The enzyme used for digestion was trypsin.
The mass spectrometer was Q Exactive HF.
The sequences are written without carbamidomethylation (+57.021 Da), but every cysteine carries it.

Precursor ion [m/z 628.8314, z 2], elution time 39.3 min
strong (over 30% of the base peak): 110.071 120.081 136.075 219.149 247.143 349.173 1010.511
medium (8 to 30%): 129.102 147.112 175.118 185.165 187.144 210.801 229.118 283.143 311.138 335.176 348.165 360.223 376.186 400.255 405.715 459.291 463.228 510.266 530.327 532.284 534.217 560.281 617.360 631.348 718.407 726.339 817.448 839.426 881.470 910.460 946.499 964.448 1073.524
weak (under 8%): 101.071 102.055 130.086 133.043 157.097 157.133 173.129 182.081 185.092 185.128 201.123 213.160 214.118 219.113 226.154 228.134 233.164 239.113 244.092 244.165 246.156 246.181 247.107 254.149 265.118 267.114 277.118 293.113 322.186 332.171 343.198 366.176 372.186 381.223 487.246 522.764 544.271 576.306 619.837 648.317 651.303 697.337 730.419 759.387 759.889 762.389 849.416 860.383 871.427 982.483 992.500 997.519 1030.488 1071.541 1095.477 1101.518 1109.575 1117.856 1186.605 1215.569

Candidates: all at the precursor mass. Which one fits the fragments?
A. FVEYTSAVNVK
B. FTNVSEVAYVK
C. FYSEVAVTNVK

(A)

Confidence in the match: near certain
Peak annotations:
imm. E: 102.06
imm. F: 120.08
y1-H2O: 129.10
y1-NH3: 130.09
imm. Y: 136.08
y1: 147.11
int(VE-CO): 201.12
int(VN): 214.12
a2: 219.15
int(VE): 229.12
y2: 246.18
int(YT-H2O): 247.11
b2: 247.14
int(YT): 265.12
int(EY): 293.11
y3-NH3: 343.20
y3: 360.22
int(SAVN): 372.19
b3: 376.19
y4: 459.29
y5: 530.33
y6: 617.36
y7: 718.41
y8: 881.47
y9-H2O: 992.50
y9: 1010.51
y10: 1109.58